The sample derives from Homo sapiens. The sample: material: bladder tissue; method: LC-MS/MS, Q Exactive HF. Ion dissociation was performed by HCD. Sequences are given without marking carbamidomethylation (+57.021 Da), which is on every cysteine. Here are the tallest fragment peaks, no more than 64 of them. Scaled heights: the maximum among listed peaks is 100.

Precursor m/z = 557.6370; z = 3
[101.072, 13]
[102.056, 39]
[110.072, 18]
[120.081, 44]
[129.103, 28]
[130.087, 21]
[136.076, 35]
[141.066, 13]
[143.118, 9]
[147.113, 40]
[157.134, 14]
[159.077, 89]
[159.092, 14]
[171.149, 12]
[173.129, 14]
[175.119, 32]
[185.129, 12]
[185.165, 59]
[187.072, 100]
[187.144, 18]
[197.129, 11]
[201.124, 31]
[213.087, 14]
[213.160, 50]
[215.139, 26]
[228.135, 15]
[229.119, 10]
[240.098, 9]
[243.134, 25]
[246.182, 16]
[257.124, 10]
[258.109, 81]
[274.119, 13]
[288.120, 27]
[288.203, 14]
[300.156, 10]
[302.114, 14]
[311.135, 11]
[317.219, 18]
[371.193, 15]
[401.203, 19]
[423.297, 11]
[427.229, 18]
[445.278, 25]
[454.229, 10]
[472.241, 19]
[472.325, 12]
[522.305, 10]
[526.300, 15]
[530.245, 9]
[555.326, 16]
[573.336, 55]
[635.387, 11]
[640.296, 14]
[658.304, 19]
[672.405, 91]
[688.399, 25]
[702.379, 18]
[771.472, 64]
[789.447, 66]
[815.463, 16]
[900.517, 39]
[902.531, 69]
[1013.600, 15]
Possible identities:
1. DAALTGELEVVQQAVK (99%)
Chemical formula: C72H123N19O26
Mass error: +0.3 ppm
From protein: RelA-associated inhibitor (PPP1R13L, Q8WUF5)
Protein positions: 633-648
Species: Homo sapiens
Observed mass: 1669.889 Da
Ion assignments:
101.072 imm(Q)
102.056 imm(E)
129.103 y1-H2O
130.087 y1-NH3
147.113 y1
157.134 int(AL-CO)
159.077 a2
185.129 int(AL)
187.072 b2
187.144 int(LT-CO)
197.129 int(LT-H2O)
201.124 int(EV-CO)
215.139 int(LT)
228.135 int(VQ)
229.119 int(EV)
240.098 b3-H2O
243.134 int(EL)
246.182 y2
257.124 int(QQ)
258.109 b3
288.120 int(TGE)
300.156 int(GEL)
317.219 y3
371.193 b4
401.203 int(LTGE)
427.229 int(VQQA)
445.278 y4
454.229 b5-H2O
472.241 b5
573.336 y5
640.296 b7-H2O
658.304 b7
672.405 y6
771.472 y7
900.517 y8
1013.600 y9